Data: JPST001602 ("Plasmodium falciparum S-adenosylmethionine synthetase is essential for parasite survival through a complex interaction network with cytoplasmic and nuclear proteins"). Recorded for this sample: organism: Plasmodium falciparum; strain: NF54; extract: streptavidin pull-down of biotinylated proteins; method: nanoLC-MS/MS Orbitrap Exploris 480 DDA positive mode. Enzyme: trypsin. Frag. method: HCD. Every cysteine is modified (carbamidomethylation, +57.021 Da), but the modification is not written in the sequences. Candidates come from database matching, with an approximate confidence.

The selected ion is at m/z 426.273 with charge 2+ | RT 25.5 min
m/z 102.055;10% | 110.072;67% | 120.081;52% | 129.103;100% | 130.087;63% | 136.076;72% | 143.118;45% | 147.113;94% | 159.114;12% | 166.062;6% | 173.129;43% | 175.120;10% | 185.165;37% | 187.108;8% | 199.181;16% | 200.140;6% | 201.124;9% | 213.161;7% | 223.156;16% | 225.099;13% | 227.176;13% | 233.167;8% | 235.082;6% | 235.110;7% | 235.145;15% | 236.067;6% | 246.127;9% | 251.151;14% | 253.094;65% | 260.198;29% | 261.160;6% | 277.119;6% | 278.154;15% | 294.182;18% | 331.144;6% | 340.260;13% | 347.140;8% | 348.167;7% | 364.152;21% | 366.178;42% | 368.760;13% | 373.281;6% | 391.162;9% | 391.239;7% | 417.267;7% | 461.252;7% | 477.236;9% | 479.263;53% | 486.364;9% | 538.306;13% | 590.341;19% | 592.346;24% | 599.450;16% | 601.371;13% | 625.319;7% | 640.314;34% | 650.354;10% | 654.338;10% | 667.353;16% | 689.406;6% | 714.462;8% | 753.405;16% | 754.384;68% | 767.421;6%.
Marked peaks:
H immonium	110.072
y1-H2O	129.103
y1-NH3	130.087
y1	147.113
a2	225.099
b2-H2O	235.082
b2	253.094
y2	260.198
internal ILL	340.260
b3-H2O	348.167
b3	366.178
y6^2+	368.760
y3	373.281
parent-H2O^2+	417.267
b4-H2O	461.252
b4	479.263
y4	486.364
b5	592.346
y5	599.450
Assignment: DHILLIK
Estimated probability: 0.98
Calculated mass: 850.5276 Da
Explained intensity: 46%
Bond coverage: 6 of 6
Neutral mass: 850.531 Da
Residues the ladder does not order: none